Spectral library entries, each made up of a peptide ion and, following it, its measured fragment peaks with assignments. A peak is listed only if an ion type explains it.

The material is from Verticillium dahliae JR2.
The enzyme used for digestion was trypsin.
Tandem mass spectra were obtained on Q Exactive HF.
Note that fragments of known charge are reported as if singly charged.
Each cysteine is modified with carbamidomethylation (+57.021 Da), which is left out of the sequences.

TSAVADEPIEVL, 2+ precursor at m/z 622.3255
86.097 100 = L/I immonium
102.055 38 = E immonium
132.102 37 = y1
171.076 20 = b2-18
183.150 36 = internal PI-28
211.144 17 = internal PI
231.170 38 = y2
242.113 43 = b3-18
260.124 36 = b3
331.198 12 = a4
340.187 47 = internal EPI
359.193 13 = b4
527.249 13 = b6-18
545.258 13 = b6
674.298 50 = b7
884.439 10 = b9
Match confidence: 0.99